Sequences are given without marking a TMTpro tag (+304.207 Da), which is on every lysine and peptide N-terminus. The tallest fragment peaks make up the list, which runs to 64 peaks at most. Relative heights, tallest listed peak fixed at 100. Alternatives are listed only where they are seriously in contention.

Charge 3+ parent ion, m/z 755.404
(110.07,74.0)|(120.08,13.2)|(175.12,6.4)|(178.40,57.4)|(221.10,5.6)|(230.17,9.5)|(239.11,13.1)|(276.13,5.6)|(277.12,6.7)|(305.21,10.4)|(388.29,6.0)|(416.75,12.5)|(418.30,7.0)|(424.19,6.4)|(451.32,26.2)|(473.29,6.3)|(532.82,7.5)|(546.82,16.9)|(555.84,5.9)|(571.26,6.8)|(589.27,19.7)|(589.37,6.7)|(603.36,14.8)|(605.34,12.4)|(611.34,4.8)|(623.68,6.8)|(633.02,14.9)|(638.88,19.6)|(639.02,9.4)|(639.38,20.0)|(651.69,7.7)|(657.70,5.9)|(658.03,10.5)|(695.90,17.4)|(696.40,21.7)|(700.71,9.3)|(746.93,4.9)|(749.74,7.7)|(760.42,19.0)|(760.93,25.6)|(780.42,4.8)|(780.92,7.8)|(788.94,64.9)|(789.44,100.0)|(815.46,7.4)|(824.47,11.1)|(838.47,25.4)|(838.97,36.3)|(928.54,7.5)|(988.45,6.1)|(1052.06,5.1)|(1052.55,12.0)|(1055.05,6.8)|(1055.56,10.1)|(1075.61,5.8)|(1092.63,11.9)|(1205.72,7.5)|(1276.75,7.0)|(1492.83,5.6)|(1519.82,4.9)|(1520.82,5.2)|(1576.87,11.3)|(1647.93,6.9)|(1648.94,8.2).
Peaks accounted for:
589.27: y5+
988.45: y9+
418.30: b1+ +L
416.75: b4++ +REE
473.29: b5++ +I
1092.63: b6+ +F
546.82: b6++
1205.72: b7+ +I
603.36: b7++
1276.75: b8+ +A
638.88: b8++
695.90: b9++ +N
760.42: b10++ +E
1576.87: b11+ +G
788.94: b11++
838.47: b12++ +V
276.13: y2-H2O+
277.12: y2-NH3+
571.26: y5-H2O+
815.46: b4-NH3+
928.54: b5-NH3+
1075.61: b6-NH3+
780.42: b11-NH3++
221.10: HT-H2O internal
239.11: HT internal
424.19: HTGQ internal
110.07: imm(H)
120.08: imm(F)
305.21: whole tag
639.38: b8++ iso1
696.40: b9++ iso1
760.93: b10++ iso1
780.92: b11-NH3++ iso1
789.44: b11++ iso1
838.97: b12++ iso1
Suggested sequence: LREEIFIANEGVHTGQF, 99%
Formula: C96[13C]7H159N25[15N]2O30
Theoretical neutral mass: 2263.1922 Da
Explained intensity: 69%
Bonds covered: 10 of 16
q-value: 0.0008
Species: Saccharomyces cerevisiae
Observed mass: 2263.190 Da

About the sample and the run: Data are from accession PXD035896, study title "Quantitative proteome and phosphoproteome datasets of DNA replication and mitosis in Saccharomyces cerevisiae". Material from Saccharomyces cerevisiae was analysed. Recorded for this sample: strain: W303; material: cells; genotype: wild type; medium: YEPD (yeast extract, peptone, glucose); method: TMT isobaric labelling. The sample was digested using trypsin. The experiment used HCD for fragmentation.